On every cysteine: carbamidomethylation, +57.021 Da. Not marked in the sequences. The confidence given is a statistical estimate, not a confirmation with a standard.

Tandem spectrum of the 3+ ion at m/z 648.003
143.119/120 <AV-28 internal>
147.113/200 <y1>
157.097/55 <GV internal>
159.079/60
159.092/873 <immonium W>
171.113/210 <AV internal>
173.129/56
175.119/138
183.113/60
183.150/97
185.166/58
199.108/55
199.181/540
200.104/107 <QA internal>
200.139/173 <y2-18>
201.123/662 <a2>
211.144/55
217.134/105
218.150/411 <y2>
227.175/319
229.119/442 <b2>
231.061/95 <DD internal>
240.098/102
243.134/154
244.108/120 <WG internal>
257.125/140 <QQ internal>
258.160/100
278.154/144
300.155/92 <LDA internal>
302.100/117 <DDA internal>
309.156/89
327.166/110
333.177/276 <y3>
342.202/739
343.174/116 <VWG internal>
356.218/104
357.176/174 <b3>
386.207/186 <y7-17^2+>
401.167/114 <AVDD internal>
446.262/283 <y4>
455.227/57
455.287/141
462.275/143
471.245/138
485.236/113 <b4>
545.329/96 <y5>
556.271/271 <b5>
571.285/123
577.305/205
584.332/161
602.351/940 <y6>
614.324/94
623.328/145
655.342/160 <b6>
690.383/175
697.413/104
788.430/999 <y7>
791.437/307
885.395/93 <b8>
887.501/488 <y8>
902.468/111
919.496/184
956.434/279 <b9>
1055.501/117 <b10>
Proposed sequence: DLQQAVDDAVVWGVLDAK [secure, 99%]
Modifications: none | Monoisotopic mass: 1940.9844 Da | Intensity explained: 62% | Bond coverage: 15 of 17 | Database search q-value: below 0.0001 | Protein match: Uncharacterized protein (MXAN_3953, Q1D5E0) | Residues: 603-620 | Observed mass: 1940.987 Da | Stretches of unproven order: D1-L2
Another precursor seems to contribute: LLDILEPTQQTLDALMK, charge 3, m/z 648.03; its peaks: b2 (227.175) | y2 (278.154) | b3 (342.202) | b4 (455.287) | y4 (462.275) | y5 (577.305) | y6 (690.383) | b6 (697.413) | y7 (791.437) | y8 (919.496)

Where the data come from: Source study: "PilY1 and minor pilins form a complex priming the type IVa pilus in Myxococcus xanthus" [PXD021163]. The sample material stems from Myxococcus xanthus DK 1622. Recorded for this sample: strain: DK1622 derivative. Peptides were produced with trypsin as the protease. Instrument for these spectra: Q Exactive.